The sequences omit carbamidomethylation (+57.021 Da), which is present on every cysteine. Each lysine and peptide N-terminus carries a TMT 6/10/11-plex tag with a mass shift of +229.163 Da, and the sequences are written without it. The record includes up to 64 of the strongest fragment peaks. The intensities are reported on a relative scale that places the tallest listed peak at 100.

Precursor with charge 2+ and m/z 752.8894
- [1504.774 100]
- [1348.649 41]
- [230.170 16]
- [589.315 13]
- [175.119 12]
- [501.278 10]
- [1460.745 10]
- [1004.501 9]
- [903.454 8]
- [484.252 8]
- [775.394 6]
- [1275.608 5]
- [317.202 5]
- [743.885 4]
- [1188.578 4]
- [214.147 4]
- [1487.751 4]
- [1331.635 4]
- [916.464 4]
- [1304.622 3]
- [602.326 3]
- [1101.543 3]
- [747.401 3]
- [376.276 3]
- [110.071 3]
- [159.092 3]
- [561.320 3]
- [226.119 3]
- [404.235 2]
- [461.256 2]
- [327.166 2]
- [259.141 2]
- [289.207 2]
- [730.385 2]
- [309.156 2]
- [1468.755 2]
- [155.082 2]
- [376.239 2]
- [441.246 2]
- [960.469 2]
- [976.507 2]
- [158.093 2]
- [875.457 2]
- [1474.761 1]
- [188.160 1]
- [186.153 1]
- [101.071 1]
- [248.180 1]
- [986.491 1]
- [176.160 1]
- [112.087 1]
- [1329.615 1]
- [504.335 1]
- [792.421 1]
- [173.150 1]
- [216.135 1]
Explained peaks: 175.119 y1 +R | 501.278 y5 | 602.326 y6 +T | 730.385 y7 +Q | 916.464 y8 +W | 1188.578 y11 +SGQ | 317.202 b1 +S | 404.235 b2 +S | 461.256 b3 +G | 589.315 b4 +Q | 775.394 b5 +W | 903.454 b6 +Q | 1004.501 b7 +T | 1101.543 b8 +P | 158.093 y1-NH3 | 259.141 y2-NH3 | 484.252 y5-NH3 | 986.491 b7-H2O | 289.207 a1 | 376.239 a2 | 561.320 a4 | 747.401 a5 | 875.457 a6 | 976.507 a7 | 743.885 prec-H2O^2+ | 1504.774 prec | 226.119 internal PGA | 309.156 internal QTP-H2O | 327.166 internal QTP | 101.071 Imm-Q | 112.087 Imm-R-NH3 | 159.092 Imm-W | 230.170 cleaved tag
Interpretation: SSGQWQTPGATR
Confidence: confident, 99%
Modifications: only the fixed ones | Elemental formula: C61[13C]4H102N19[15N]O21 | Monoisotopic mass: 1503.7633 Da | Precursor mass error: +0.6 ppm | Intensity explained: 71% | Bond coverage: 9 of 11 | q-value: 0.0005 | Species: Homo sapiens | Order taken from the database: G9-T11

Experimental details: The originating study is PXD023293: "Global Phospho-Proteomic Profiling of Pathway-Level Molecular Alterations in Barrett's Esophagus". organism=Homo sapiens. Sample conditions: material: esophageal biopsy; multiplexed: Barrett's esophagus, paired adjacent normal and non-Barrett's control biopsies. enzyme=trypsin. Acquisition instrument: Q Exactive HF-X. Fragment m/z values are singly charged equivalents where a charge could be assigned, and as recorded otherwise.